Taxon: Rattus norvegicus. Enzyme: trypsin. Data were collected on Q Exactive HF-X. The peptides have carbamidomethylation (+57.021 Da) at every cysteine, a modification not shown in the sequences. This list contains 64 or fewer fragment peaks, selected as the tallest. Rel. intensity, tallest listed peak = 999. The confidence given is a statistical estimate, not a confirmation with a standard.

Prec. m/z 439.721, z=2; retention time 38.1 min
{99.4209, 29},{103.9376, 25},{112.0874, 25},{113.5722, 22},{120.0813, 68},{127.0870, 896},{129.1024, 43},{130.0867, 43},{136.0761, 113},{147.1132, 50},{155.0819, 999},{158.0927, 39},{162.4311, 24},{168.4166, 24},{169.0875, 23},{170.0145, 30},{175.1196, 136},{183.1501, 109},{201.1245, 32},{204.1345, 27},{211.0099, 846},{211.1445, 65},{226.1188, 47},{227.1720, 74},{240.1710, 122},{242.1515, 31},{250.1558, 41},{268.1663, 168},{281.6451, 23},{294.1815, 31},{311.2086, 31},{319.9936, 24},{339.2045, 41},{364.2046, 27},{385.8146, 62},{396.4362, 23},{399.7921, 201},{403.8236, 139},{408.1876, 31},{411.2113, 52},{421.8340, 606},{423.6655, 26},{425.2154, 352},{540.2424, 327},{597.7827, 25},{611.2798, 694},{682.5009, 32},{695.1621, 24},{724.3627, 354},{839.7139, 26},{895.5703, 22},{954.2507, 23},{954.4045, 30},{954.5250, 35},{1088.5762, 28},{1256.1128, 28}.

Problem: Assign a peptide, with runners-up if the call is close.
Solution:
1) GPLADSYR (99%)

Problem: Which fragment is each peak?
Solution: 112.09 immonium R-17, 127.09 a2, 136.08 immonium Y, 155.08 b2, 158.09 y1-17, 175.12 y1, 183.15 internal PL-28, 211.14 internal PL, 240.17 a3, 250.16 b3-18, 268.17 b3, 311.21 a4, 339.20 b4, 408.19 y3-17, 411.21 y7^2, 425.22 y3, 540.24 y4, 611.28 y5, 724.36 y6

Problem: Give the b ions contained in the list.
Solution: b2, b3 and b4.

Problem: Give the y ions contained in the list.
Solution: y1, y3, y4, y5, y6 and y7.

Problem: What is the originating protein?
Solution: Carbonic anhydrase 1 (Ca1, B0BNN3), residues 83 to 90.

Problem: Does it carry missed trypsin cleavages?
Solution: No.